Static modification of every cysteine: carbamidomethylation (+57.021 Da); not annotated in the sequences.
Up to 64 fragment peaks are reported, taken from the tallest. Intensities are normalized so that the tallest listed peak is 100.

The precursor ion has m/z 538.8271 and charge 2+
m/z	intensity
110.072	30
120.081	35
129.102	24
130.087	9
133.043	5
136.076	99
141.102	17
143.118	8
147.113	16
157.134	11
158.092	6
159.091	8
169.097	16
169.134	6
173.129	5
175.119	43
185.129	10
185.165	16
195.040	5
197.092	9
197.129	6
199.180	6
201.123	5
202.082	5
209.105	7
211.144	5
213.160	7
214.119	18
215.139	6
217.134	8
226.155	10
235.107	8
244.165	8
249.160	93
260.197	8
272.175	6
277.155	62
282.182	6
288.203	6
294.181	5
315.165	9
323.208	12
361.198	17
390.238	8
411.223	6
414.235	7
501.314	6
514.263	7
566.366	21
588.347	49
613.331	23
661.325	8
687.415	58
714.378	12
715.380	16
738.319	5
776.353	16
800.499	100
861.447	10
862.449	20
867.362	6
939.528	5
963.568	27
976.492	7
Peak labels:
imm Y: 136.076
y1-NH3+: 158.092
y1+: 175.119
internal LV-CO: 185.165
internal SN: 202.082
internal LV: 213.160
a2+: 249.160
b2+: 277.155
internal SNI: 315.165
b3+: 390.238
internal LVSN: 414.235
y4+: 501.314
y5+: 588.347
y6+: 687.415
y7+: 800.499
y8+: 963.568
Best hit: IYLVSNIVR, probability 0.99
Mods: none
Molecular formula: C50H85N13O13
Observed mass: 1075.640 Da
Residues whose order the peaks leave open: N6-V8

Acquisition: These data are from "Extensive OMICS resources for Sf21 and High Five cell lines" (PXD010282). Species listed for the study: Spodoptera frugiperda and Trichoplusia ni. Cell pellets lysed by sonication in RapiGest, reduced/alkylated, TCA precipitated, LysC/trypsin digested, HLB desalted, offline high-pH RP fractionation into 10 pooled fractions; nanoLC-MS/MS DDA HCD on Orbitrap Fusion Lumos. Proteins were proteolysed with trypsin. Fragment peaks have been charge-reduced to 1+ wherever their charge could be determined.